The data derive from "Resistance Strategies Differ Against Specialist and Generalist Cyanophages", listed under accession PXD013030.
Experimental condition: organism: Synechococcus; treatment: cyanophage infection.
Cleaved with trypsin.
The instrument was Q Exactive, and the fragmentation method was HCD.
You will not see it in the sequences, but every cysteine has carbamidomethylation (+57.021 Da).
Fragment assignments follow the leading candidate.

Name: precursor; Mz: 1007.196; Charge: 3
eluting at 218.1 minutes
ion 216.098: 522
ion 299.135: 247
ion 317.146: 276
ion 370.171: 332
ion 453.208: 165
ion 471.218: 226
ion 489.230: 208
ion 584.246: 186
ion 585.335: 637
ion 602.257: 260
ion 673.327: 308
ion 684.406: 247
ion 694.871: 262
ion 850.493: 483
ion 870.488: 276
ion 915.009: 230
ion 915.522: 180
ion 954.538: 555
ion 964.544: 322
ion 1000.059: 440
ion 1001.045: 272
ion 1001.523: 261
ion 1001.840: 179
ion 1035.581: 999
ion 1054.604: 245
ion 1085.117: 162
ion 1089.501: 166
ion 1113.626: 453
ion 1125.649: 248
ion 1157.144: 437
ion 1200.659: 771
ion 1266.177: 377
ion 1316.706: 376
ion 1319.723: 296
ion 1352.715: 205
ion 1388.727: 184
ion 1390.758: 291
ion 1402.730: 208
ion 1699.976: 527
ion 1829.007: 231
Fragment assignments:
b2: 216.098
b3-18: 299.135
b3: 317.146
b4-18: 370.171
b5-18: 471.218
b5: 489.230
y5: 585.335
b6-18: 602.257
y6: 684.406
y16^2: 850.493
y7: 870.488
y17^2: 915.009
y18^2: 964.544
y19^2: 1000.059
parent-17^3: 1001.523
y20^2: 1035.581
y9: 1054.604
y21^2: 1085.117
y22^2: 1113.626
y10: 1125.649
y23^2: 1157.144
y24^2: 1200.659
y25^2: 1266.177
y26^2: 1316.706
y12: 1319.723
y13: 1390.758
y28^2: 1402.730
y16: 1699.976
y17: 1829.007
Best hit: SQTATMSSGVAAVEPVIAGHAALWVPLAER - high, 99%
Modifications: none
Molecular formula: C133H215N37O41S
Calculated mass: 3018.5597 Da